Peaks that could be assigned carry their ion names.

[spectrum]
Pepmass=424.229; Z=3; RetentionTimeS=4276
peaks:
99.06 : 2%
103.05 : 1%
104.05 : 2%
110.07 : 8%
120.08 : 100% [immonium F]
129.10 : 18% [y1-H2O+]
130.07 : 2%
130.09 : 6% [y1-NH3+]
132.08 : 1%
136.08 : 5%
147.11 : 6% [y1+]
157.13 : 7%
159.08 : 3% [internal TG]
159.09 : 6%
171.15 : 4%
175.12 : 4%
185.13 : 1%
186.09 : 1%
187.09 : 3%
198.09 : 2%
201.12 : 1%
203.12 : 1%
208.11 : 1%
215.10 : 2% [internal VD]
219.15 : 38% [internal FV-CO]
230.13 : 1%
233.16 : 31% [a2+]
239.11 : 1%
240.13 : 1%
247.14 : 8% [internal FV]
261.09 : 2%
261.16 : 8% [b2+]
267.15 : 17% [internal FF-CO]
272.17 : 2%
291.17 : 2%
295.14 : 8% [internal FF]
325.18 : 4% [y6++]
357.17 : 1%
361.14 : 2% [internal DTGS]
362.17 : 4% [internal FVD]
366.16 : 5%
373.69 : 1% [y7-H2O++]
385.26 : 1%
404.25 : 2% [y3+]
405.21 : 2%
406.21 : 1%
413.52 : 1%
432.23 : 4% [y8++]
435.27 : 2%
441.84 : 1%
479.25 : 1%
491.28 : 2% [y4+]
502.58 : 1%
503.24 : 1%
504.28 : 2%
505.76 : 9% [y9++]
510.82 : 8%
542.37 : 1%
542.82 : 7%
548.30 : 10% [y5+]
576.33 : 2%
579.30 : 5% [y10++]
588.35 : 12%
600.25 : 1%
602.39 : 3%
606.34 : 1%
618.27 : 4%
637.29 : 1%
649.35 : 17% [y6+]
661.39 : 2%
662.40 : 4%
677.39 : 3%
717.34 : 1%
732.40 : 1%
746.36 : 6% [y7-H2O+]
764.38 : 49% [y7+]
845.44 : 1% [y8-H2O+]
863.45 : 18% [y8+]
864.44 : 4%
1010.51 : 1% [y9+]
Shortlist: {"LFFVDTGSKEK": "very strong"}
PTMs: none; Monoisotopic mass: 1269.6605 Da; Intensity explained: 74%; Bonds covered: 9 of 10; From protein: Ribosome biogenesis protein NOP53 (NOP53, Q9NZM5); Position in protein: 86-96; Residues the ladder does not order: K9-E10

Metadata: Source organism: Homo sapiens. The sample: strain: HEK293T; material: cells. Digestion of the proteins employed trypsin. Fragmentation: HCD.